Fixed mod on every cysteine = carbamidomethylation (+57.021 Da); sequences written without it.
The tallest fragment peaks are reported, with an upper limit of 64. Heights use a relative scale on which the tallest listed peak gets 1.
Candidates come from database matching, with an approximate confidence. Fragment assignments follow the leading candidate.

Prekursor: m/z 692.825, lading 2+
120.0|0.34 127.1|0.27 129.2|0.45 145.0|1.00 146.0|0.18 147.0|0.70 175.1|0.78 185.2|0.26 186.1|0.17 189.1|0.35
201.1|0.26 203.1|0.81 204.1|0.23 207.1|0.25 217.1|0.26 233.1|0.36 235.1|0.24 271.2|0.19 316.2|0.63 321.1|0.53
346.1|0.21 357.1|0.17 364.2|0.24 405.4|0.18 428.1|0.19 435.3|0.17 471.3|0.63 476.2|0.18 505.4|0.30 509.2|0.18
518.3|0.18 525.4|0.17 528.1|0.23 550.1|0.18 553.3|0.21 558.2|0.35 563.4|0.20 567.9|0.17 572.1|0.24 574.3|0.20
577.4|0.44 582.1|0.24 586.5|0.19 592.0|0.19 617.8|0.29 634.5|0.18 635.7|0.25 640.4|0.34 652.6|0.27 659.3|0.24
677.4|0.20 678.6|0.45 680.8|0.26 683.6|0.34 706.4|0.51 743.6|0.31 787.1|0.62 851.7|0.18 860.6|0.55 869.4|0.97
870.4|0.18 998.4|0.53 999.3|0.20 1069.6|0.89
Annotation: 405.4 is y3; 476.2 is y4; 577.4 is y5; 706.4 is y6; 869.4 is y7; 435.3 is y7++; 998.4 is y8; 1069.6 is y9; 592.0 is y10++; 203.1 is b2; 316.2 is b3; 185.2 is b2-H2O; 175.1 is y1 or a2; 683.6 is prec-H2O++; 870.4 is y7 isotope; 999.3 is y8 isotope
Proposed peptide: AMIAEYETATER
Match probability: 99%
Formula: C58H93N15O22S
Monoisotopic mass: 1383.6340 Da
Explained intensity: 33%
Cleavages seen: 8 of 11
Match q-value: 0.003
Source protein: N-acetyl-gamma-glutamyl-phosphate reductase (argC, A0A147IRH1)
Residues: 154-165
Measured neutral mass: 1383.635 Da
Order not shown by the fragments: A1-M2, T10-R12

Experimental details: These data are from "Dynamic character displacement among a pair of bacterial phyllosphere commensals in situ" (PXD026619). The study covers Rhizobium sp. Leaf68 and Sphingomonas sp. Leaf257. Enzymatic digestion was performed using trypsin. MS/MS on Orbitrap Fusion, fragmentation by HCD. MS2 resolution: low (0.5 m/z tolerance).